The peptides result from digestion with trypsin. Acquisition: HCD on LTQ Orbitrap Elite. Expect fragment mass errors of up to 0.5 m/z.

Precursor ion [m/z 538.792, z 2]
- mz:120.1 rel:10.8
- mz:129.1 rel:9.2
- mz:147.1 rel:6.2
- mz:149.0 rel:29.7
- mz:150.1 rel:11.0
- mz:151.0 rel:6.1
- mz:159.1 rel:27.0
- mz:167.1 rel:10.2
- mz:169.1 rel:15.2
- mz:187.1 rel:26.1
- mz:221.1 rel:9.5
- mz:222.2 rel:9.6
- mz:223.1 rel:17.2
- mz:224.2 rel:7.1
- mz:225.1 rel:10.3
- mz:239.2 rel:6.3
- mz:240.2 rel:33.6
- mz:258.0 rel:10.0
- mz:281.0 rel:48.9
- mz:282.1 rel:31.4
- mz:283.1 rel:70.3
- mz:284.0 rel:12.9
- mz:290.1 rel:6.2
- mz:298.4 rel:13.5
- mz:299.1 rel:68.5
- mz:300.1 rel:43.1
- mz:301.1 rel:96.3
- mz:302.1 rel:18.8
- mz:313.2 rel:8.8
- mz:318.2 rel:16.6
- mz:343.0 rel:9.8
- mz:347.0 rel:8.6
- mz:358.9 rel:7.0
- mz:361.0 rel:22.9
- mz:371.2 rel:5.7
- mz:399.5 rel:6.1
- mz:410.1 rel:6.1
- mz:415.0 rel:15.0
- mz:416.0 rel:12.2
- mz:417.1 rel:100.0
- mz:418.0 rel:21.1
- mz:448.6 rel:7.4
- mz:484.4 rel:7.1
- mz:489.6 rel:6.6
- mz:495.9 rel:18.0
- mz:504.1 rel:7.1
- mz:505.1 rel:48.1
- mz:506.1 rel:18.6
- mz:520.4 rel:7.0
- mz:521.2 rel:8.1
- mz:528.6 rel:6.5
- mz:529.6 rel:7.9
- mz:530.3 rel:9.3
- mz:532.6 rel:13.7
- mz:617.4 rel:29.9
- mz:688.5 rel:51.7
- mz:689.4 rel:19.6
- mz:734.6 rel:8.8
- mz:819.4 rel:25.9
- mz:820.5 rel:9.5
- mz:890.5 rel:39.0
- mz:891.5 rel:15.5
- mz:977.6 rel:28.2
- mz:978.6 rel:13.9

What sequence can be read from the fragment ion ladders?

Neutral mass 1075.569 Da (precursor m/z 538.792, 2+).

Reading from the C-terminal end, the y series starts at water plus a proton (19.018):
y1 147.1: +128.1 = K/Q
y3 318.2: +171.1 = a mass that would fit G + N
y4 417.1: +98.9 = V
y5 530.3: +113.2 = L/I
y6 617.4: +87.1 = S
y7 688.5: +71.1 = A
y8 819.4: +130.9 = M
y9 890.5: +71.1 = A
y10 977.6: +87.1 = S
Intact peptide (MH+) less the final y ion: 99.0 = V

These steps get as far as VSAMASLV{171.1}(K/Q), leaving the gaps open. Leu and Ile weigh the same, so both are written L.

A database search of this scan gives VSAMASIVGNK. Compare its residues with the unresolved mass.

Gap 171.1 -> GN (171.064)
The whole peptide comes to 1075.570 Da, against 1075.569 measured.

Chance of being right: 99%
Identified fragments:
y1-H2O 129.1
y1 147.1
b2-H2O 169.1
b2 187.1
b3-H2O 240.2
y3 318.2
b4-H2O 371.2
y8²⁺ 410.1
y4 417.1
y4 iso1 418.0
y5 530.3
y6 617.4
y7 688.5
y7 iso1 689.4
y8 819.4
y8 iso1 820.5
y9 890.5
y9 iso1 891.5
y10 977.6
y10 iso1 978.6